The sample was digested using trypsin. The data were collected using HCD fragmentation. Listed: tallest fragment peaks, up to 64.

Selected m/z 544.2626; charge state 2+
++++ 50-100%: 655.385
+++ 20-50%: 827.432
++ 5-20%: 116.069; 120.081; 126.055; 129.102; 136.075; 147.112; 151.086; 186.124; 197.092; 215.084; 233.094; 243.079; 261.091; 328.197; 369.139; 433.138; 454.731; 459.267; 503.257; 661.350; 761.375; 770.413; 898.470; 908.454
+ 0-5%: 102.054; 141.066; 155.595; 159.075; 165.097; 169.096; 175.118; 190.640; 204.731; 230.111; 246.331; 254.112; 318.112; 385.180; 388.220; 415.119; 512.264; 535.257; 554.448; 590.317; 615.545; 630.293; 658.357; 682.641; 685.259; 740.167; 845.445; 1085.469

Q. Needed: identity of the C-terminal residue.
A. It is arginine (R).

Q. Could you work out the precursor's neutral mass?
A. 1086.511 Da, the result of (m/z minus 1.00728) times 2.

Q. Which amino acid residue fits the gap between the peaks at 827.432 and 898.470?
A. The observed gap, 71.038, agrees with the residue mass of alanine (A), 71.037.

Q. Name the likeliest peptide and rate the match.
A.
1. [Acetyl]-M[Oxidation]AGDPVANVR	near certain, 99%

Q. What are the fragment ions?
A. y1 175.118 | b2-CH4SO 197.092 | a2 233.094 | b2-H2O 243.079 | b3-CH4SO 254.112 | b2 261.091 | b3 318.112 | y6++ 328.197 | b4-CH4SO 369.139 | b4 433.138 | y4 459.267 | precursor-CH4SO++ 512.264 | precursor-H2O++ 535.257 | y6 655.385 | y7 770.413 | y8 827.432 | y9 898.470

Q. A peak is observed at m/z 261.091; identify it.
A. m/z 261.091 corresponds to b2, i.e. the first 2 residues (MA), charge 1+.

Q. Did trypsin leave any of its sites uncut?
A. None.

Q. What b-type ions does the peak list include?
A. b2, b3 and b4.